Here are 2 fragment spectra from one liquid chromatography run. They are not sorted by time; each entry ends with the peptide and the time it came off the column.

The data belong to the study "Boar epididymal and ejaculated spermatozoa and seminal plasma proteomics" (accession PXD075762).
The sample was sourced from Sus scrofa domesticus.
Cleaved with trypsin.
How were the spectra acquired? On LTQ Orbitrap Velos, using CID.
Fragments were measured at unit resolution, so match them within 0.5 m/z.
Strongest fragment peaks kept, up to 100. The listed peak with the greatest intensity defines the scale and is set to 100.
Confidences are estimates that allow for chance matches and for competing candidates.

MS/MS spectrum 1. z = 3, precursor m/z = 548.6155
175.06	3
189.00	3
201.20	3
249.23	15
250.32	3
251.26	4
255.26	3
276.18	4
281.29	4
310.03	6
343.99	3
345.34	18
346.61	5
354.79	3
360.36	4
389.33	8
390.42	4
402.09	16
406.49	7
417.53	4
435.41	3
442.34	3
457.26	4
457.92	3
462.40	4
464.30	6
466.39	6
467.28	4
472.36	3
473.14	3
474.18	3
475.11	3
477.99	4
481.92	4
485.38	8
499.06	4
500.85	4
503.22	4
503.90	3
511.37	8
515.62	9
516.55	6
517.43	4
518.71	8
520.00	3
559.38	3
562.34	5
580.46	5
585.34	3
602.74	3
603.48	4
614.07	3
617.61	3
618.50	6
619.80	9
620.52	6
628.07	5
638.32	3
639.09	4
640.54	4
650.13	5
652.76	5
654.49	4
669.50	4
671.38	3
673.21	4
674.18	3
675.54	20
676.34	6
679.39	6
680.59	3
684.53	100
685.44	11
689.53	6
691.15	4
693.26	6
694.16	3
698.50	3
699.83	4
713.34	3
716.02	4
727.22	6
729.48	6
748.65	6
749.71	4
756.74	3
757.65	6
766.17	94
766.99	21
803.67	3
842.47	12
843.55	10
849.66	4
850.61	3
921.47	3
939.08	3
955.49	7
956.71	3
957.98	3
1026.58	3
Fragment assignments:
276.18 y2 +EK
389.33 y3 +L
618.50 y5 +TK
689.53 y6 +A
345.34 y6++
402.09 y7++ +L
684.53 y11++
766.17 y12++ +Y
511.37 y12+++
562.34 b4
713.34 b5 +C(+47.98)
842.47 b6 +E
955.49 b7 +L
1026.58 b8 +A
675.54 y11-H2O++
249.23 a2
Call: IYERC(+47.98)ELATKLEK
Reliability: 90%
Elution time: 35.5 minutes

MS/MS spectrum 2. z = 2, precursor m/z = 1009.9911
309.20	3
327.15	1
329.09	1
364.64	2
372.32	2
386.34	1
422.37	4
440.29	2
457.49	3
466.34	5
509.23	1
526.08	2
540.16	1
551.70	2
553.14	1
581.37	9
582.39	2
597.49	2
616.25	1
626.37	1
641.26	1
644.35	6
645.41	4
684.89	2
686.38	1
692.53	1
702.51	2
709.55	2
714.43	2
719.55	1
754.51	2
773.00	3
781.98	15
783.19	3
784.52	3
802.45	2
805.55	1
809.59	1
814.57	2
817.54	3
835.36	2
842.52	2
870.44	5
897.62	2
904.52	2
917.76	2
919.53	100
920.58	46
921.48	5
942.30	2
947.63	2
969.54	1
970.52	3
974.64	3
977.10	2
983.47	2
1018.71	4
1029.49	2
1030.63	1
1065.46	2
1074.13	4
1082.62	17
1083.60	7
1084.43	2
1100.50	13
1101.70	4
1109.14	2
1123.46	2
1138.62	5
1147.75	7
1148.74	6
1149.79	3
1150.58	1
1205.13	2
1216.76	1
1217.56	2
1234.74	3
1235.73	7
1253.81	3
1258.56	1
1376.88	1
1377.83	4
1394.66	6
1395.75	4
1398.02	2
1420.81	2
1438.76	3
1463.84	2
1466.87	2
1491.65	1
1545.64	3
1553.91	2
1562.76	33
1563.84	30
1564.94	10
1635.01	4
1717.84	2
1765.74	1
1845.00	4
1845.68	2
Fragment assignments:
466.34 y3 +YQR
581.37 y4 +D
919.53 y7 +PLQ
1018.71 y8 +V
1147.75 y9 +E
1234.74 y10 +S
1394.66 y11 +C(+57.02)
1562.76 y13 +PA
781.98 y13++
817.54 y14++ +A
457.49 b5
1100.50 b11
1438.76 b14 +PLQ
1553.91 b15 +D
1845.00 b17 +YQ
1377.83 y11-NH3
440.29 b5-NH3
983.47 b10-H2O
1082.62 b11-H2O
1420.81 b14-H2O
582.39 y4 isotope
920.58 y7 isotope
1148.74 y9 isotope
1395.75 y11 isotope
1563.84 y13 isotope
Call: GQLSAPAC(+57.02)SEVPLQDYQR
Reliability: 90%
Elution time: 51.1 minutes